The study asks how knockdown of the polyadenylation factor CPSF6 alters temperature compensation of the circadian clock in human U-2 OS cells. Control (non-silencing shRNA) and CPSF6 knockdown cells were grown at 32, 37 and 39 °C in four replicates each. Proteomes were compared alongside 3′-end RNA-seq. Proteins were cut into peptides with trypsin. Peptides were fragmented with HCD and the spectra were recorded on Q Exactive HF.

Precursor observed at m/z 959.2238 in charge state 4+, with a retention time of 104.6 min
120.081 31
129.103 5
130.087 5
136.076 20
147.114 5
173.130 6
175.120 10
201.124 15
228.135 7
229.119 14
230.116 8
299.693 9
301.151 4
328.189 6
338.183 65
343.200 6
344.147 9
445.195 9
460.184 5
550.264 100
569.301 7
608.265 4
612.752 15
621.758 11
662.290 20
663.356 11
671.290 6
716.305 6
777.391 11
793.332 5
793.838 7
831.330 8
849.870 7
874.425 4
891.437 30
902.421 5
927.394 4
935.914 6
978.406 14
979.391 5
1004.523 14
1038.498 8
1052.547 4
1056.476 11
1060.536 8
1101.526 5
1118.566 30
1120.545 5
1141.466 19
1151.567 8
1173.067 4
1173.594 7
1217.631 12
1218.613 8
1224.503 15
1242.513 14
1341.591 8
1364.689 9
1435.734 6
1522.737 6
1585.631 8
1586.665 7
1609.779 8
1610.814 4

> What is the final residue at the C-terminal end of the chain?
It is arginine (R).

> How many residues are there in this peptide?
Residues: 34.

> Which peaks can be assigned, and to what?
120.081: Imm-F, 136.076: Imm-Y, 173.130: int(TV-CO), 175.120: y1, 201.124: int(TV), 228.135: int(NL), 229.119: int(VE), 230.116: int(TQ), 301.151: int(ATQ), 338.183: y2, 343.200: int(TQL), 344.147: int(VED), 445.195: int(TVED), 460.184: b5, 550.264: y4, 663.356: y5, 716.305: b7, 777.391: y6, 831.330: b8, 891.437: y7, 978.406: b9, 1004.523: y8, 1101.526: y9-NH3, 1118.566: y9, 1141.466: b10, 1173.594: y21-H2O^2+, 1217.631: y10, 1224.503: b11-H2O, 1242.513: b11, 1341.591: b12, 1364.689: y11, 1435.734: y12, 1585.631: b14, 1609.779: y14

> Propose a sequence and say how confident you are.
AGPSM(+15.99)QQDFYTVEDLATQLLSSAFVNLNNIPDYR
Confidence: almost certain

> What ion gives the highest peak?
The ion y4 accounts for m/z 550.264: the last 4 residues (PDYR), charge 1+.

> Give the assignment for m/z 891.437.
The ion observed at m/z 891.437 is y7. It represents the last 7 residues (NNIPDYR), charge 1+.

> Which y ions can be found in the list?
y1, y2, y4, y5, y6, y7, y8, y9, y10, y11, y12 and y14.

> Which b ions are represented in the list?
b5, b7, b8, b9, b10, b11, b12 and b14.